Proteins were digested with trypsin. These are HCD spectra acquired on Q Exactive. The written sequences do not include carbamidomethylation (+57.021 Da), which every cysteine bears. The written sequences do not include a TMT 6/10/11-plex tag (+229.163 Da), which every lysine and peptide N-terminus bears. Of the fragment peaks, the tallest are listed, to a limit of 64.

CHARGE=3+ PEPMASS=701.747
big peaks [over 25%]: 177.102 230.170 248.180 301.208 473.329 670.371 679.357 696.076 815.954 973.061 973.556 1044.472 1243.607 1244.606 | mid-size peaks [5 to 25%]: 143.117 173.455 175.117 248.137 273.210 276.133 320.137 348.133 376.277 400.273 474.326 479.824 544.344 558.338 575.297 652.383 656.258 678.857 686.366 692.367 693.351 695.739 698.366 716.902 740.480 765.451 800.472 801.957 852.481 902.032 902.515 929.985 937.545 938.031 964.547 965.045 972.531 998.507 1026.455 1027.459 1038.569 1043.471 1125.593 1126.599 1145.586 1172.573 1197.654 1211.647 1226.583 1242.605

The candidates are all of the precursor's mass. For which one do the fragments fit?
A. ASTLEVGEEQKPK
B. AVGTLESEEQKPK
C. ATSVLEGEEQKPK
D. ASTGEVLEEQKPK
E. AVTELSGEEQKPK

B; AVGTLESEEQKPK. Matches (b and y ions) = 8 for A, 14 for B, 8 for C, 8 for D and 11 for E.

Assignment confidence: very strong, 99%
Ion assignments: 376.277 y1, 473.329 y2, 479.824 y4(2+), 544.344 y5(2+), 652.383 y7(2+), 716.902 y8(2+), 852.481 y11(2+), 902.032 y12(2+), 301.208 b1, 400.273 b2, 558.338 b4, 800.472 b6, 1145.586 b9, 815.954 b11(2+), 273.210 a1, 695.739 precursor-H2O(3+), 696.076 precursor-NH3(3+), 230.170 tag ion